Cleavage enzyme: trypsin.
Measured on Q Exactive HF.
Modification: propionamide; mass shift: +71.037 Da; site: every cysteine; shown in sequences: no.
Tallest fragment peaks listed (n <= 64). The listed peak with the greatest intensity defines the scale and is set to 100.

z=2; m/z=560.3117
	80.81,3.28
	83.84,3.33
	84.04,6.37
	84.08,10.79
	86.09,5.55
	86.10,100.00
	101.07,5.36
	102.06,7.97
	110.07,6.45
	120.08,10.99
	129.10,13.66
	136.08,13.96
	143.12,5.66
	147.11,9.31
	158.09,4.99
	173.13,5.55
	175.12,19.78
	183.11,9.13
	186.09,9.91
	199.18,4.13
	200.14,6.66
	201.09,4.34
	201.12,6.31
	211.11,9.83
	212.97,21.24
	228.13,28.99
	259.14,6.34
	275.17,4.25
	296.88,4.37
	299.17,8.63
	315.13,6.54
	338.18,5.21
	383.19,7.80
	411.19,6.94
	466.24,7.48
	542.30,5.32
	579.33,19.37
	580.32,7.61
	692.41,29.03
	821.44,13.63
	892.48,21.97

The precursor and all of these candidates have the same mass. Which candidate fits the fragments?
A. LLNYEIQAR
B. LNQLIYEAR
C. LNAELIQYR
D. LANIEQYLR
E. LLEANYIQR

Choice C (LNAELIQYR).

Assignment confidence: 99%
Fragment assignments:
y1: 175.12
y2: 338.18
y3: 466.24
y4: 579.33
y5: 692.41
y6: 821.44
y7: 892.48
b2: 228.13
b3: 299.17
y1-17: 158.09
b2-17: 211.11
b4-17: 411.19
a2: 200.14
internal-NA: 186.09
internal-AE: 201.09
internal-NAE: 315.13
imm(E-18): 84.04
imm(L/I): 86.10
imm(Q): 101.07
imm(E): 102.06
imm(Y): 136.08